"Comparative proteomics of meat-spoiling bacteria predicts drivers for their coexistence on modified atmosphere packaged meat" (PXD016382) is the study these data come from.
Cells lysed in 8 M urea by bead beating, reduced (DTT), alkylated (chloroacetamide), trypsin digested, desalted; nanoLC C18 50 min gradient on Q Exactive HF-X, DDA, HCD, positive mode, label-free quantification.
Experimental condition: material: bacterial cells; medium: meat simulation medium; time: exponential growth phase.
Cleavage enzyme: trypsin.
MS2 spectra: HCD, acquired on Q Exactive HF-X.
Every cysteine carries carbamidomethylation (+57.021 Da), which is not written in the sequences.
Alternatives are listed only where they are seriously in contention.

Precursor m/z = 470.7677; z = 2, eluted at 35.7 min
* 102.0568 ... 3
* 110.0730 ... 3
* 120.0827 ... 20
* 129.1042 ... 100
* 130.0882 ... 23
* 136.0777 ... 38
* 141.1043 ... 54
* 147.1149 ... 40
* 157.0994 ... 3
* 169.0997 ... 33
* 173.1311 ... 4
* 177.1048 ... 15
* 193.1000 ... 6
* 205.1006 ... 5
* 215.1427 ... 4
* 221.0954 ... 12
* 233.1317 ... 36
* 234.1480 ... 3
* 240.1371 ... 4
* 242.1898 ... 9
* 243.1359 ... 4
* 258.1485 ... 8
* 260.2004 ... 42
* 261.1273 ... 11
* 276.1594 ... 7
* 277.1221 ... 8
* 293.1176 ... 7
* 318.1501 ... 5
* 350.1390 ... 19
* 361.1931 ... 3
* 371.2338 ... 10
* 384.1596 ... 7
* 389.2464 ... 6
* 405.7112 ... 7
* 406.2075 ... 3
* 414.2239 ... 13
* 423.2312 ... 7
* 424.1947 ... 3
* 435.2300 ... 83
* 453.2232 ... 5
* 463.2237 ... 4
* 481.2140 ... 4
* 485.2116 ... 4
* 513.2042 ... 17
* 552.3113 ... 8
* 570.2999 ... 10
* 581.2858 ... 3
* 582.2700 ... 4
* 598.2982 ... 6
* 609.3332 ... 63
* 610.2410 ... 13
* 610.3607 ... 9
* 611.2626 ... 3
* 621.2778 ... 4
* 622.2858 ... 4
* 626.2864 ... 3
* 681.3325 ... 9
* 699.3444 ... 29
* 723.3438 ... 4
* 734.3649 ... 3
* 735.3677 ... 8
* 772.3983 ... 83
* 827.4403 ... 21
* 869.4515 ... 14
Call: IKEFFEK - very strong
Formula: C46H69N9O12 | Calculated mass: 939.5066 Da | Precursor error: +15.2 ppm | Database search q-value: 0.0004 | Order not fixed by the main ion series: none
Marked peaks: 102.0568 -> imm E, 120.0827 -> imm F, 129.1042 -> y1-H2O, 130.0882 -> y1-NH3, 147.1149 -> y1, 242.1898 -> b2, 258.1485 -> y2-H2O, 276.1594 -> y2, 371.2338 -> b3, 405.7112 -> y6-NH3^2, 406.2075 -> y3-NH3, 414.2239 -> y6^2, 423.2312 -> y3, 424.1947 -> internal EFF, 570.2999 -> y4, 681.3325 -> y5-H2O, 699.3444 -> y5, 827.4403 -> y6